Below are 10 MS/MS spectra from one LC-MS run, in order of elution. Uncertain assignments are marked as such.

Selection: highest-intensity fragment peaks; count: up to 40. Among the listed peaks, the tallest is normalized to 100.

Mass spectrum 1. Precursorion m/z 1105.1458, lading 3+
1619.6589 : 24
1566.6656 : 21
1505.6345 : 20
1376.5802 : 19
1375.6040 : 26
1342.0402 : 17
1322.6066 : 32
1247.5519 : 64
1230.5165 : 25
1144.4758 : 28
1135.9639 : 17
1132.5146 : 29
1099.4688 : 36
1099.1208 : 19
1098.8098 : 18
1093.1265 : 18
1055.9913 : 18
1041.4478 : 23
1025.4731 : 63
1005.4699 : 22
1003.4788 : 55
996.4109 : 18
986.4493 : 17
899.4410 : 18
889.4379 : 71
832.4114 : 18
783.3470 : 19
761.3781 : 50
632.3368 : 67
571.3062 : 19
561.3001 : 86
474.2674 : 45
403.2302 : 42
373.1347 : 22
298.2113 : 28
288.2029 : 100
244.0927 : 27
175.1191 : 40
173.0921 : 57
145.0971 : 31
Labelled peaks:
175.12: y1 +R
288.20: y2 +L
403.23: y3 +D
474.27: y4 +A
561.30: y5 +S
632.34: y6 +A
761.38: y7 +E
832.41: y8 +A
889.44: y9 +G
1003.48: y10 +N
1132.51: y11 +E
1247.55: y12 +D
1375.60: y13 +Q
1144.48: y21²⁺
173.09: b2 +TA
1025.47: b10
1322.61: b13 +PAE
783.35: b15²⁺ +NE
1376.58: b26²⁺
986.45: y10-NH3
1230.52: y12-NH3
1135.96: y21-NH3²⁺
145.10: a2
1098.81: precursor-H2O³⁺
244.09: internal-EN
373.13: internal-ENE
Proposed sequence: TAMSTPHVAEPAENEQDEQDENGAEASADLR selected as M+1
Chance of being right: 90%
Other possibilities: none
Modifications: none

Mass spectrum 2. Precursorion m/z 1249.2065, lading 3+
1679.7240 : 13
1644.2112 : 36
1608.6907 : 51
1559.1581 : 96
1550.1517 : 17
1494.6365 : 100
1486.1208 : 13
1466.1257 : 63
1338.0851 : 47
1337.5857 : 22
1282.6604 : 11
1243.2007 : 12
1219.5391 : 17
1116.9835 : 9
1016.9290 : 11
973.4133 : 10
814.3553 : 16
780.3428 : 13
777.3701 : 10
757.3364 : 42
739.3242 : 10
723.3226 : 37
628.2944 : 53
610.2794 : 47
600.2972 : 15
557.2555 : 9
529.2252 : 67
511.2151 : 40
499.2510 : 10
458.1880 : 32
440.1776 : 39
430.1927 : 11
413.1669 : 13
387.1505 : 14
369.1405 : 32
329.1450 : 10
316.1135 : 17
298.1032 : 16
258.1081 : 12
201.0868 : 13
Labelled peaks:
777.37: y6
1219.54: y10
610.28: y10²⁺
723.32: y12²⁺ +PE
780.34: y13²⁺ +N
973.41: y16²⁺ +QEE
1016.93: y17²⁺ +S
1116.98: y19²⁺ +SL
1337.59: y23²⁺
1466.13: y25²⁺ +PC[+57.0215]
1494.64: y26²⁺ +G
1559.16: y27²⁺ +E
1608.69: y28²⁺ +V
1644.21: y29²⁺ +A
1679.72: y30²⁺ +A
316.11: b3 +EGE
387.15: b4 +A
458.19: b5 +A
529.23: b6 +A
628.29: b7 +V
757.34: b8 +E
814.36: b9 +G
1486.12: y26-NH3²⁺
1550.15: y27-H2O²⁺
298.10: b3-H2O
369.14: b4-H2O
440.18: b5-H2O
739.32: b8-H2O
430.19: a5
600.30: a7
1243.20: precursor-NH3³⁺
201.09: internal-EA
258.11: internal-QE
329.15: internal-GEAA
1338.09: y23²⁺ M+1
Proposed sequence: EGEAAAVEGPC[+57.0215]PSQESLSQEENPEPTEDERSEEK selected as M+1
Chance of being right: 90%
Other possibilities: none
Modifications: carbamidomethylation on C11

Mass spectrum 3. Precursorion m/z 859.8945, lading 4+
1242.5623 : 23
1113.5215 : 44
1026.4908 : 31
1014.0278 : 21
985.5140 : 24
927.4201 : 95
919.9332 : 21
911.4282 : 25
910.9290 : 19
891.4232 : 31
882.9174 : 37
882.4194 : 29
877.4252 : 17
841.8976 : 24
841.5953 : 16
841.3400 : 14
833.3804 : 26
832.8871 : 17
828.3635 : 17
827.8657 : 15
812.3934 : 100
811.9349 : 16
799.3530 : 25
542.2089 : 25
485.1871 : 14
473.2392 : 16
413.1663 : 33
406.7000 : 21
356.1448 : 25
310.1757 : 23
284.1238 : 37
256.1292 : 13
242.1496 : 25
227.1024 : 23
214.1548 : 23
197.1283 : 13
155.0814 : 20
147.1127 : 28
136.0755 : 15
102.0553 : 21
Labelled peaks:
147.11: y1 +K
310.18: y2 +Y
473.24: y3 +Y
812.39: y6 +PNQ
406.70: y6²⁺
927.42: y7 +D
1026.49: y8 +V
1113.52: y9 +S
1242.56: y10 +E
799.35: y13²⁺ +PEE
827.87: y14²⁺ +G
242.15: b2 +QL
841.90: b17²⁺
891.42: b18²⁺ +V
919.93: b19²⁺ +G
832.89: b17-H2O²⁺
833.38: b17-NH3²⁺
882.42: b18-H2O²⁺
882.92: b18-NH3²⁺
910.93: b19-H2O²⁺
911.43: b19-NH3²⁺
214.15: a2
155.08: internal-GP
227.10: internal-PE
284.12: internal-GPE
356.14: internal-PEE
413.17: internal-GPEE
485.19: internal-PEEE
102.06: E immonium
136.08: Y immonium
828.36: y14²⁺ M+1
Proposed sequence: QLSQATAAATNHTTDNGVGPEEESVDPNQYYK selected as M+1
Chance of being right: 90%
Other possibilities: none
Modifications: none

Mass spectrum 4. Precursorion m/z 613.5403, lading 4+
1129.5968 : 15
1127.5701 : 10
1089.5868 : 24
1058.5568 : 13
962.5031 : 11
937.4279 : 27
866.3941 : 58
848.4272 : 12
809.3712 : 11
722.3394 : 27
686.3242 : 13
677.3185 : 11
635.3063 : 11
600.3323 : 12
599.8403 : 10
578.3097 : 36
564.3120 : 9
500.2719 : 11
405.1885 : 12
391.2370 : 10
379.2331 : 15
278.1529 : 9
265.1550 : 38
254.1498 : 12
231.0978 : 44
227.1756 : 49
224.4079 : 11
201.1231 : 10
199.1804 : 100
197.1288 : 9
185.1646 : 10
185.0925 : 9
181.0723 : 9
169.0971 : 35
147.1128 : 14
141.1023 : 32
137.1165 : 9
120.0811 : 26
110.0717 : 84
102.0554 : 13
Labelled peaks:
147.11: y1 +K
278.15: y2 +M
391.24: y3 +L
635.31: y5 +ED
722.34: y6 +S
809.37: y7 +S
405.19: y7²⁺
866.39: y8 +G
937.43: y9 +A
227.18: b2 +LL
686.32: b13²⁺
677.32: b13-H2O²⁺
199.18: a2
231.10: internal-TE
102.06: E immonium
110.07: H immonium
Proposed sequence: LLTEMVMSHSQGGAAAGSSEDLMK selected as M+1
Chance of being right: 90%
Other possibilities: none
Modifications: none

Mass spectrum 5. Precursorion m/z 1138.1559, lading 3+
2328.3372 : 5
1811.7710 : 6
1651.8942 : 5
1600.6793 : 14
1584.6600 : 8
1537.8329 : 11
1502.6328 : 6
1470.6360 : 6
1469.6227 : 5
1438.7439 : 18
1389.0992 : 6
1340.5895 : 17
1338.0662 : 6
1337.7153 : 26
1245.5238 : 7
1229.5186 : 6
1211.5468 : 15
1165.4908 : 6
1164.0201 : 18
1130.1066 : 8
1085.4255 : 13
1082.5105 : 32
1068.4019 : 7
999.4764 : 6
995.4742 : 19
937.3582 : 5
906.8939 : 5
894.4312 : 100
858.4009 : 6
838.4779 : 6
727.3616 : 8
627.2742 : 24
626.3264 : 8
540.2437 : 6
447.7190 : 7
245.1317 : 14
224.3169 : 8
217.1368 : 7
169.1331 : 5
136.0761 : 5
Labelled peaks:
540.24: y4
627.27: y5 +S
894.43: y8 +PAV
447.72: y8²⁺
995.47: y9 +T
1082.51: y10 +S
1211.55: y11 +E
1340.59: y12 +E
1469.62: y13 +E
1600.68: y14 +M
1164.02: y21²⁺
1502.63: y27²⁺
245.13: b2 +LM
1085.43: b9
1811.77: b16
1165.49: b20²⁺
937.36: b8-NH3
1068.40: b9-NH3
217.14: a2
136.08: Y immonium
1470.64: y13 M+1
Proposed sequence: LMYDNTSEMPGKEDSIMEEESTPAVSDYSR selected as M+1
Chance of being right: 90%
Other possibilities: none
Modifications: none
Probably mixed in: ANLQQAIVTPLKPVDNTYYK/2 at m/z 1138.62, with b6 626.33, b8 838.48, y8 999.48, y11 1337.72, y13 1537.83

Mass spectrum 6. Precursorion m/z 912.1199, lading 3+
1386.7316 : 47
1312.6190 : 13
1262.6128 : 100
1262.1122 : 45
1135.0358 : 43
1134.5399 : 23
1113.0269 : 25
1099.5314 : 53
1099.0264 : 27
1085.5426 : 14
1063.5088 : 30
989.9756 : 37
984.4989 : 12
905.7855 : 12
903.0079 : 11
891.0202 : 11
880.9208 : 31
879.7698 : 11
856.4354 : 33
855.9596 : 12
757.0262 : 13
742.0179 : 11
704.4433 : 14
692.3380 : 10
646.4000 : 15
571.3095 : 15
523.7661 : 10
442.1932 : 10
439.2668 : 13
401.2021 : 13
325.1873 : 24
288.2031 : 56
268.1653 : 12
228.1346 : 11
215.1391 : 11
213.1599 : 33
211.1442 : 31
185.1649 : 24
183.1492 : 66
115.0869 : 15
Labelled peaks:
288.20: y2 +LR
989.98: y17²⁺
1063.51: y18²⁺ +F
1099.03: y19²⁺ +A
1134.54: y20²⁺ +A
1262.11: y23²⁺ +GPT
211.14: b2 +PL
268.17: b3 +G
183.15: a2
905.79: precursor-H2O³⁺
1099.53: y19²⁺ M+1
1135.04: y20²⁺ M+1
1262.61: y23²⁺ M+1
Proposed sequence: PLGPTAAFSASQIPSEREEAQYDLR selected as M+1
Chance of being right: 90%
Other possibilities: none
Modifications: none

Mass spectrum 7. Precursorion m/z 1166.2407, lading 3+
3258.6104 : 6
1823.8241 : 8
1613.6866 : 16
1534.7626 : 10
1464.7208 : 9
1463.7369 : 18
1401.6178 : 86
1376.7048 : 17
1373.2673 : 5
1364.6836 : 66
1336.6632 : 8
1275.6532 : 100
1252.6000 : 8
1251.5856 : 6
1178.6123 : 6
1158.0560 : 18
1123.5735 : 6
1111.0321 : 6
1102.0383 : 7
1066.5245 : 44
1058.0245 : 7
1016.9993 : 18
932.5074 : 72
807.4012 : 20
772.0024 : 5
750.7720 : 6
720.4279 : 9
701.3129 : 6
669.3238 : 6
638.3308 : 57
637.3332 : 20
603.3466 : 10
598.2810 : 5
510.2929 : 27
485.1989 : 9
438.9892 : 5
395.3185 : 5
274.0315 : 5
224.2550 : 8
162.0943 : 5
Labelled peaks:
603.35: y6
1178.61: y13
1275.65: y14 +P
638.33: y14²⁺
1376.70: y15 +T
1463.74: y16 +S
1534.76: y17 +A
1123.57: y24²⁺
1336.66: y29²⁺
637.33: b6
1066.52: b11
1251.59: b13 +GQ
1364.68: b14 +L
1058.02: y23-H2O²⁺
807.40: b8-H2O
Proposed sequence: DVHTALSTPGSGQLPGTN[+0.9840]DLASTPGSGSSSISAGLQK
Chance of being right: 55%
Other possibilities: DVHTALSTPGSGQLPGTNDLASTPGSGSSSISAGLQK selected as M+1, 35%

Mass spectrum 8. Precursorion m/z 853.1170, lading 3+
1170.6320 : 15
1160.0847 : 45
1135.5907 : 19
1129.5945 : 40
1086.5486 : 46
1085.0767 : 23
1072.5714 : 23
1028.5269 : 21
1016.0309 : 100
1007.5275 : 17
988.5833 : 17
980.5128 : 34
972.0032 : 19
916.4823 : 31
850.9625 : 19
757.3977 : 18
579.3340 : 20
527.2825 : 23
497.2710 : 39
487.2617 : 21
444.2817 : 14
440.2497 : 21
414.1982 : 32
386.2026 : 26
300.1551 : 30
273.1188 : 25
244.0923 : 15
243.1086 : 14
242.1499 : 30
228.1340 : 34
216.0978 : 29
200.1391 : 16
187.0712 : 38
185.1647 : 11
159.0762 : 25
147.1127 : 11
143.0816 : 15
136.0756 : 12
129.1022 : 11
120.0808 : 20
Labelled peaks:
147.11: y1 +K
850.96: y14²⁺
916.48: y15²⁺ +M
980.51: y16²⁺ +Q
1016.03: y17²⁺ +A
1072.57: y18²⁺ +L
1129.59: y19²⁺ +N
187.07: b2 +DA
300.16: b3 +L
414.20: b4 +N
527.28: b5 +L
129.10: y1-H2O
972.00: y16-NH3²⁺
159.08: a2
386.20: a4
200.14: internal-LN-CO
216.10: internal-QS
228.13: internal-LN
242.15: internal-LQ
Proposed sequence: DALNLAQMQEQTLQLEQQSKLK
Chance of being right: 90%
Other possibilities: none
Modifications: none

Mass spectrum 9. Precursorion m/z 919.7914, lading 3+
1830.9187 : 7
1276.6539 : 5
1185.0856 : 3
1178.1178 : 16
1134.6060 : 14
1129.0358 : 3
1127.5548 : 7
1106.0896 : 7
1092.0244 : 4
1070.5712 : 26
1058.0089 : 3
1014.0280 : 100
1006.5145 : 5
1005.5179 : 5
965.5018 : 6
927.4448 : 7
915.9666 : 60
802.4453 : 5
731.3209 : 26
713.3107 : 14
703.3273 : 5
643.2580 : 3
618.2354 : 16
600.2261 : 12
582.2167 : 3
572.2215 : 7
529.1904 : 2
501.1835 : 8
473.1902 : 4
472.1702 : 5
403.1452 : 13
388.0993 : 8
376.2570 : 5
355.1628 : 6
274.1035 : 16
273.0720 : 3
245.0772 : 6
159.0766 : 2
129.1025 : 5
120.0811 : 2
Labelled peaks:
376.26: y3 +TKK
1276.65: y11
1830.92: y16
915.97: y16²⁺
965.50: y17²⁺ +V
1014.03: y18²⁺ +P
1070.57: y19²⁺ +L
1106.09: y20²⁺ +A
1134.61: y21²⁺ +G
1178.12: y22²⁺ +S
159.08: b2 +TG
274.10: b3 +D
403.15: b4 +E
618.24: b7 +SGA
731.32: b8 +L
927.44: b10 +PV
129.10: y1-H2O
1005.52: y18-NH3²⁺
472.17: b5-H2O
529.19: b6-H2O
600.23: b7-H2O
713.31: b8-H2O
703.33: a8
245.08: internal-DE
355.16: internal-PQE
Proposed sequence: TGDESGALPVPQESIMENVDQAITKK
Chance of being right: 90%
Other possibilities: none
Modifications: none

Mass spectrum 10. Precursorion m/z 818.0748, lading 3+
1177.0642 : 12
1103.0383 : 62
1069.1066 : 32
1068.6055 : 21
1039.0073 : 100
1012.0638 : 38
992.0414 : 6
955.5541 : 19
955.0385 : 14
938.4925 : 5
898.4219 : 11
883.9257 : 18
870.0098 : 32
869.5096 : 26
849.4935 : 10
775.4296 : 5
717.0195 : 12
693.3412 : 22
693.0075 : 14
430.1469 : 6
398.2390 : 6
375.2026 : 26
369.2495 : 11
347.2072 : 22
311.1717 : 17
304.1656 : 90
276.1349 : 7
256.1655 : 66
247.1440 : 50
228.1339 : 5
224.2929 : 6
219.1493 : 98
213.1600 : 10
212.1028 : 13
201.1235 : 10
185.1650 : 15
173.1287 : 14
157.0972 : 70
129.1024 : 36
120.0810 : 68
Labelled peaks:
775.43: y7
938.49: y8 +Y
883.93: y15²⁺
1039.01: y18²⁺ +PNV
1103.04: y20²⁺ +GA
247.14: b2 +VF
304.17: b3 +G
375.20: b4 +A
129.10: y1-H2O
219.15: a2
347.21: a4
173.13: internal-LS-CO
201.12: internal-LS
212.10: internal-PN
276.13: internal-FGA
311.17: internal-PNV
120.08: F immonium
Proposed sequence: VFGAPNVVEDEIDQYLSKQDGK selected as M+1
Chance of being right: 90%
Other possibilities: none
Modifications: none

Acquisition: The sample analysed here came from Homo sapiens. The study asks how loss of mitochondrial DNA affects the whole cell by comparing rho0 cells with their parental osteosarcoma line 143B.TK-. Proteome, phosphoproteome and ubiquitinome were quantified by SILAC with label-swap replicates, so each run holds a mix of both cell lines. Targeted metabolomics by MRM was done alongside. The sample: material: cells; strain: 143B.TK- and its rho0 derivative (mixed); method: SILAC labelling, Q Exactive; silac mix: rho0 cells versus parental 143B.TK- cells. The protein sample was treated with trypsin for digestion. These are HCD spectra.